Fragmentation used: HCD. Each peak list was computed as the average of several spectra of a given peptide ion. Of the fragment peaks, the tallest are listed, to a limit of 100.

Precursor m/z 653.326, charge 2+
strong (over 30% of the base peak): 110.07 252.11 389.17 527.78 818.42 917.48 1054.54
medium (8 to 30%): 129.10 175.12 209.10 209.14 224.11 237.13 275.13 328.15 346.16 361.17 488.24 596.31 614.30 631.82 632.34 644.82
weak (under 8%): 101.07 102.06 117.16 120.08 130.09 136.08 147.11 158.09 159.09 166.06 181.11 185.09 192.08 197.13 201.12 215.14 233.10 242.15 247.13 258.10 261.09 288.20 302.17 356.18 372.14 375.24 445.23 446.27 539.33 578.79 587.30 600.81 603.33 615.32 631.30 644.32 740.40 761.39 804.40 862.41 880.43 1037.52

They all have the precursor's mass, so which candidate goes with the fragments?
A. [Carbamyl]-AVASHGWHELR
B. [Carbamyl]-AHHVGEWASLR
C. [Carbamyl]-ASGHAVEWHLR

Choose B, [Carbamyl]-AHHVGEWASLR. Matching the b and y ions to the spectrum gives 4 for A, 13 for B and 4 for C.

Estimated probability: 0.99
Assignments: 175.12 = y1, 288.20 = y2, 375.24 = y3, 446.27 = y4, 761.39 = y6, 818.42 = y7, 917.48 = y8, 1054.54 = y9, 527.78 = y9²⁺, 596.31 = y10²⁺, 252.11 = b2, 389.17 = b3, 488.24 = b4, 158.09 = y1-NH3, 615.32 = y5-NH3, 1037.52 = y9-NH3, 587.30 = y10-H2O²⁺, 224.11 = a2, 361.17 = a3, 644.32 = parent-H2O²⁺, 644.82 = parent-NH3²⁺, 201.12 = internal SL, 209.14 = internal HV-CO, 237.13 = internal HV, 247.13 = internal HH-CO, 275.13 = internal HH, 102.06 = imm(E), 110.07 = imm(H), 159.09 = imm(W)